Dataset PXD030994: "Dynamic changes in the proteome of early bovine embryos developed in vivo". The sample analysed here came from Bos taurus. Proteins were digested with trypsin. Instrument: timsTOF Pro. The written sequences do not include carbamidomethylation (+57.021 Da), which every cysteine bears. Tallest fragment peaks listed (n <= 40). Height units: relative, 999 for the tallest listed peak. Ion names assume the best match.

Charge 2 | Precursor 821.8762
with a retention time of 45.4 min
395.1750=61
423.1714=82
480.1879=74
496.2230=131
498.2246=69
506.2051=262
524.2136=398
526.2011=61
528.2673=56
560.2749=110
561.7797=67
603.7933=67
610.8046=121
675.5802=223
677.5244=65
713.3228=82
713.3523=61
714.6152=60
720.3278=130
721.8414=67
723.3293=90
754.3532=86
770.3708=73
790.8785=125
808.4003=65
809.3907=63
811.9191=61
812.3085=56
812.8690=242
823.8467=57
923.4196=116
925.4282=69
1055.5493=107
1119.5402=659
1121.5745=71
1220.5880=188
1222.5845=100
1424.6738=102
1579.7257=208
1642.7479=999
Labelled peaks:
808.4003 y8
923.4196 y9 +D
1119.5402 y11 +PV
560.2749 y11^2+
1220.5880 y12 +T
610.8046 y12^2+
1424.6738 y14 +GF
423.1714 b4
524.2136 b5 +T
720.3278 b7 +PV
1055.5493 y11-CH4SO
506.2051 b5-H2O
395.1750 a4
496.2230 a5
812.8690 precursor-H2O^2+
1642.7479 precursor
What it could be:
- AM(ox)GFTPVDM(ox)GSLASAR - 90%
Formula: C68H111N19O24S2; Precursor error: -6.8 ppm; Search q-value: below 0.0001; Order not fixed by the main ion series: A1-M2, G3-F4, P6-V7, M9-R16